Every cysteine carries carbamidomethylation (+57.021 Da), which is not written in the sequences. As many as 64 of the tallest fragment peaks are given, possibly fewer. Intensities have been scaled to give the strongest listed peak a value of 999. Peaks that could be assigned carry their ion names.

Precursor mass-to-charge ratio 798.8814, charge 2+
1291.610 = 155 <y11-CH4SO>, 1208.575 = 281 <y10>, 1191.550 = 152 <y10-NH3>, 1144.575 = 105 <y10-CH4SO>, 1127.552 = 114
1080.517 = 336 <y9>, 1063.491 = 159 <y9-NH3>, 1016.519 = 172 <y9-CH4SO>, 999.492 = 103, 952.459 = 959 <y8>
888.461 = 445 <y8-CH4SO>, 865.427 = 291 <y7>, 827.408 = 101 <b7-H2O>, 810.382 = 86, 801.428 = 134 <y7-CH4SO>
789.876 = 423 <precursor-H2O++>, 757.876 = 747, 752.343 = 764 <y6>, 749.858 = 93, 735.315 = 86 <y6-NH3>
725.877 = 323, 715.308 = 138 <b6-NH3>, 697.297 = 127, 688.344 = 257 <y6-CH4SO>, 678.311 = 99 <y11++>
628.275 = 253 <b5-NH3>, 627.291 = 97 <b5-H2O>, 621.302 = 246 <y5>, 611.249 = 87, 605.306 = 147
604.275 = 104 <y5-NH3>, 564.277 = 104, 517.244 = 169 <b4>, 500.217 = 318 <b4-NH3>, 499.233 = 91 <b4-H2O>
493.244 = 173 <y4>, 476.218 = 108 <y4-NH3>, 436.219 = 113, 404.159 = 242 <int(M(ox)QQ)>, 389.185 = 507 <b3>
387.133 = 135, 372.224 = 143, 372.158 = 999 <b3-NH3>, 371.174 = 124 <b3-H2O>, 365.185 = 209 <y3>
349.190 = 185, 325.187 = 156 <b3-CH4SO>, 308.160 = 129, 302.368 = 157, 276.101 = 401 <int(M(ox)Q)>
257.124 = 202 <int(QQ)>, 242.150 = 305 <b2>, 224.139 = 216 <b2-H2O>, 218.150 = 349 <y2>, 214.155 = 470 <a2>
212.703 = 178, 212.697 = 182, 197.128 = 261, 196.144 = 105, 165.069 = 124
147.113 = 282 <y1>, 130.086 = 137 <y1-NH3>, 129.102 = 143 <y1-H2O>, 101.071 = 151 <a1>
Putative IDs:
1) QLM(ox)QQSIMQQM(ox)AK, secure, 99%
Modifications: oxidation on M3 and oxidation on M11
Chemical formula: C64H113N19O22S3
Calculated mass: 1595.7470 Da
Mass error: +0.8 ppm
Matched intensity: 76%
Bonds covered: 11 of 12
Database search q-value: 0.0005
Order not shown by the fragments: Q1-L2

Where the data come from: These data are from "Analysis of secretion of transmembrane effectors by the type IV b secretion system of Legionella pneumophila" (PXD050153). Biological source: Legionella pneumophila. The peptides result from digestion with trypsin. Fragmentation was carried out by HCD, with Q Exactive as the instrument.